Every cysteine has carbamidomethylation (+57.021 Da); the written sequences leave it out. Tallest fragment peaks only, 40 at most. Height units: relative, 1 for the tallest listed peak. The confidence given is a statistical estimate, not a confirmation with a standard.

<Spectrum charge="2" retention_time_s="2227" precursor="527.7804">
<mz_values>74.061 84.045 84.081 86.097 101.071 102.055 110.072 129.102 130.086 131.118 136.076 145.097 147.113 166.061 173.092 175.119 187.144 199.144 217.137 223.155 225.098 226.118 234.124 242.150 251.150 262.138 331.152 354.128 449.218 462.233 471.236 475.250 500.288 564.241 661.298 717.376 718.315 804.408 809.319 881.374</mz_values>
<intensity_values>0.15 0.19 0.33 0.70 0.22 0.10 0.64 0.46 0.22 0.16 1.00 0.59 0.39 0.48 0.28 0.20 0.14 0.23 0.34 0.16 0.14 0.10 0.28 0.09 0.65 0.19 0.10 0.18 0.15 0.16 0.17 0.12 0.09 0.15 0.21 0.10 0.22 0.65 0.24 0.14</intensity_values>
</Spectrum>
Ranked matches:
* IHSLENVDK (prob. 0.99)
PTMs: none; Share of listed intensity explained: 47%; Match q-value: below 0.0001; Protein: Spectrin beta chain (Sptbn4, Q8VIE5); Organism: Mus musculus; Neutral mass: 1053.546 Da; Order taken from the database: L4-E5, N6-V7
Assignments:
84.045: imm. E-H2O
84.081: imm. K-NH3
86.097: imm. L/I
102.055: imm. E
110.072: imm. H
129.102: y1-H2O
130.086: y1-NH3
147.113: y1
223.155: a2
251.150: b2
262.138: y2
462.233: y8-H2O++
471.236: y8++
475.250: y4
717.376: y6
804.408: y7

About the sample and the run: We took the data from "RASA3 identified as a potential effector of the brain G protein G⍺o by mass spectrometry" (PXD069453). Material from Mus musculus was analysed. Experimental condition: material: whole brain lysate immunoprecipitate; treatment: anti-Gαo IP, GDP; dose: 100 µM nucleotide; extract: gel plug in-gel tryptic digest. Proteins were cut into peptides with trypsin. The experiment used Q Exactive Plus as its mass spectrometer.